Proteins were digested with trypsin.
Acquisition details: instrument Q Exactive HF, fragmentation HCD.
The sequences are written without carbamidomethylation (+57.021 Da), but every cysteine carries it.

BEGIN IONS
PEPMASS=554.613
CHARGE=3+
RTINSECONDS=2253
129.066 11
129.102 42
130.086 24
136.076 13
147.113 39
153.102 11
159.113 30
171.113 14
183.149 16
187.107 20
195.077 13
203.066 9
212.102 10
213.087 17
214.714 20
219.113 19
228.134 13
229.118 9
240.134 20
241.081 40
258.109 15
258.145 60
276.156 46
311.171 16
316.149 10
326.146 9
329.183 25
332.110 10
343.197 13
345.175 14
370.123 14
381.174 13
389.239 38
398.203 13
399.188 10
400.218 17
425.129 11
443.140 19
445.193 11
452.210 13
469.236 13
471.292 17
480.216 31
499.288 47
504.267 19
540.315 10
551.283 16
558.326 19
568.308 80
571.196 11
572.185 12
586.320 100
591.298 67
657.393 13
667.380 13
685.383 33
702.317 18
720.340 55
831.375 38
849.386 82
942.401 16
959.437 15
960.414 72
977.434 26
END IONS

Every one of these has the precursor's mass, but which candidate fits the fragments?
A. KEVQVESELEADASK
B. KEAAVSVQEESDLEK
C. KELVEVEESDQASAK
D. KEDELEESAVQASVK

B, sequence KEAAVSVQEESDLEK. Series b and y, matched ions: 2 for A, 15 for B, 2 for C and 3 for D.

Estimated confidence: 0.99
Marked peaks: [(147.113, "y1 +K"), (276.156, "y2 +E"), (389.239, "y3 +L"), (504.267, "y4 +D"), (591.298, "y5 +S"), (720.340, "y6 +E"), (849.386, "y7 +E"), (977.434, "y8 +Q"), (258.145, "b2 +KE"), (329.183, "b3 +A"), (400.218, "b4 +A"), (499.288, "b5 +V"), (586.320, "b6 +S"), (685.383, "b7 +V"), (343.197, "b7^2"), (129.102, "y1-H2O"), (130.086, "y1-NH3"), (831.375, "y7-H2O"), (959.437, "y8-H2O"), (960.414, "y8-NH3"), (480.216, "y8-H2O^2"), (240.134, "b2-H2O"), (311.171, "b3-H2O"), (568.308, "b6-H2O"), (667.380, "b7-H2O"), (471.292, "a5"), (558.326, "a6"), (657.393, "a7"), (159.113, "VS-CO internal"), (171.113, "AV internal"), (187.107, "VS internal"), (203.066, "SD internal"), (228.134, "VQ internal"), (229.118, "DL internal"), (258.109, "QE internal"), (316.149, "SDL internal"), (332.110, "ESD internal"), (445.193, "ESDL internal")]